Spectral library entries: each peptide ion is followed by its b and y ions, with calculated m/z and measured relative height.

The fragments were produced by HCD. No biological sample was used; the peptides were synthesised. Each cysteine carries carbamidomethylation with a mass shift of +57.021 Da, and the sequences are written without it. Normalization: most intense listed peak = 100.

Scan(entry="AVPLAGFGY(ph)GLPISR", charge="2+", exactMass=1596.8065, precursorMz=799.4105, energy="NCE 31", mz=[171.113,175.119,262.151,268.166,375.235,381.250,452.287,472.288,509.308,545.260,573.771,585.372,609.289,642.393,656.377,665.831,714.358,763.892,885.423,942.444,956.428,1089.513,1146.534,1217.571,1330.656,1427.708], intensity=[3,3,8,7,1,2,3,35,1,4,2,3,7,12,2,4,100,2,7,37,8,16,51,41,7,7], ann=["b2","y1","y2","b3","y3","b4","b5","y4","b6","y9++","y10++","y5","y11++","y6","b7","y12++","y13++","y14++","y7","y8","b9","y9","y10","y11","y12","y13"])

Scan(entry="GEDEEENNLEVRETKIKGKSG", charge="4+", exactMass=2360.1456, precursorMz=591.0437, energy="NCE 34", mz=[163.071,187.071,291.166,295.187,302.098,348.188,359.235,401.579,409.758,431.141,444.593,476.283,482.288,520.302,552.330,558.316,589.367,601.330,601.864,644.345,666.386,687.359,717.462,722.928,725.701,779.949,818.509,836.971,901.492,966.013,1331.764], intensity=[18,100,10,3,38,31,2,5,13,4,4,33,8,6,14,13,16,16,33,12,51,3,6,33,5,28,3,41,33,24,2], ann=["y2","b2","y3","y6++","b3","y4","y7++","y11+++","y8++","b4","y12+++","y5","y13+++","y14+++","y10++","y15+++","y6","y16+++","y11++","y17+++","y12++","y18+++","y7","y13++","y19+++","y14++","y8","y15++","y16++","y17++","y12"])

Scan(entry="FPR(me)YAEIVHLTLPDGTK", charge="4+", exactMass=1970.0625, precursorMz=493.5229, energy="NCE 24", mz=[147.113,259.134,305.182,325.176,376.538,389.698,414.233,420.209,447.915,491.272,517.262,540.806,564.303,576.321,597.348,608.672,620.846,630.346,649.346,661.869,671.369,727.911,731.393,778.388,844.477,990.541], intensity=[2,19,9,3,5,3,3,5,9,8,28,4,13,8,6,100,5,6,3,8,20,9,14,2,4,4], ann=["y1","y5++","y3","b5++","b9+++","b6++","b10+++","y4","b11+++","y9++","y5","y10++","b9++","y15+++","y11++","y16+++","b10++","y6","b5","y12++","b11++","b12++","y7","b6","y8","b8"])